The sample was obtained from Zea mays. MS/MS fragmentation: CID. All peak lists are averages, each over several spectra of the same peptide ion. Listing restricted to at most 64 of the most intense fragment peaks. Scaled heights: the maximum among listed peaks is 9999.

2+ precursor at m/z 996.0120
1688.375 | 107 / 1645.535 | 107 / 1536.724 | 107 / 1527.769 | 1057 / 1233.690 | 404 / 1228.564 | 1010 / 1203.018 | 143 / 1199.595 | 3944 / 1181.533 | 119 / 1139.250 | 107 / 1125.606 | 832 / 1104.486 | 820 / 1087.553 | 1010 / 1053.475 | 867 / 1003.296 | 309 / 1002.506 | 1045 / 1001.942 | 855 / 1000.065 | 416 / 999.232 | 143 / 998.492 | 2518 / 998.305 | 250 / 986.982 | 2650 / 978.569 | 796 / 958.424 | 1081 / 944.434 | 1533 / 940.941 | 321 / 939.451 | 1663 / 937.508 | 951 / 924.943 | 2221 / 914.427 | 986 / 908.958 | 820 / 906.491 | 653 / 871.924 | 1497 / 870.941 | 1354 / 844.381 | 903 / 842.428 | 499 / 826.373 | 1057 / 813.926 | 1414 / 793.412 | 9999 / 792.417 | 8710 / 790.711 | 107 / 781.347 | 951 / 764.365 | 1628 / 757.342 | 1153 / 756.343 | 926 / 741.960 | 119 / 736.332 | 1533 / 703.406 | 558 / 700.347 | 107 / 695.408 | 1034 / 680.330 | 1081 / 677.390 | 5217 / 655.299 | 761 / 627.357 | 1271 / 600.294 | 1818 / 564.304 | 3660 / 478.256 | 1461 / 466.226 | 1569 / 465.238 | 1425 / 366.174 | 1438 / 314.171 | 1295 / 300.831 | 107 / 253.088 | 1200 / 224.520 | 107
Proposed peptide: IHDVVLDPHVQGFQQMK - 99%
Modified residues: none; Molecular formula: C89H139N25O25S; Protein match: Methionine S-methyltransferase (MMT1, Q8W519); Location: 74-90; Organism: Zea mays; Residues whose order the peaks leave open: P8-V10, G12-Q14, Q15-K17
Marked peaks:
1199.595,y10
600.294,y10 2+
870.941,y15 2+
939.451,y16 2+ +H
366.174,b3 +IHD
465.238,b4 +V
564.304,b5 +V
677.390,b6 +L
792.417,b7 +D
1125.606,b10 +PHV
627.357,b11 2+ +Q
793.412,b14 2+ +GFQ
914.427,b16-NH3 2+
986.982,precursor-H2O 2+
253.088,int HD
314.171,int DVV